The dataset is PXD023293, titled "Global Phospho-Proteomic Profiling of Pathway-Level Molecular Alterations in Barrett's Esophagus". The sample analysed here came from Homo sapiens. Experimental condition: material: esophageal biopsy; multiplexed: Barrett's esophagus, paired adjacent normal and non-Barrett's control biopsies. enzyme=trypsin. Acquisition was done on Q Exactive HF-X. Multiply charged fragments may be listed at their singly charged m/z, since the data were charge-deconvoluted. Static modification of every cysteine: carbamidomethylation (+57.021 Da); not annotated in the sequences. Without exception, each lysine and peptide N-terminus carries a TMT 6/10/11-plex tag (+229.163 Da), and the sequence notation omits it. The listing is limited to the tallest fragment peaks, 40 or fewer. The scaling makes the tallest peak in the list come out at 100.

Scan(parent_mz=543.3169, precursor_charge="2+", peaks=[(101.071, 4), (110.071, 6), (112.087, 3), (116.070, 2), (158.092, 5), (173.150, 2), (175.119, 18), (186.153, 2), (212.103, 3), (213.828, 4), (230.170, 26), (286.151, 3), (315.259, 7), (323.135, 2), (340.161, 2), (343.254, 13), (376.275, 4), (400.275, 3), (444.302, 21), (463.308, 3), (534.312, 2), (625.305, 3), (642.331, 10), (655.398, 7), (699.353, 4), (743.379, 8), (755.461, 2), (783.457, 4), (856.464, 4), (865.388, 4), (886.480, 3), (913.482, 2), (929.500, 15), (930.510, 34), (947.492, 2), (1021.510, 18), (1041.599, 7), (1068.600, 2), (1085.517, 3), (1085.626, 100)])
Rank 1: LTPNQQR (confidence 0.98)
Explained intensity: 65%; Bond coverage: 5 of 6; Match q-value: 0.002; Neutral mass: 1084.619 Da
Peaks accounted for: [(175.12, "y1 +R"), (642.33, "y5"), (743.38, "y6 +T"), (343.25, "b1 +L"), (444.30, "b2 +T"), (655.40, "b4 +PN"), (783.46, "b5 +Q"), (158.09, "y1-17"), (286.15, "y2-17"), (625.31, "y5-17"), (315.26, "a1"), (755.46, "a5"), (534.31, "p-18^2+"), (1085.63, "p"), (340.16, "internal PNQ"), (101.07, "Imm-Q"), (112.09, "Imm-R-17"), (230.17, "tag ion")]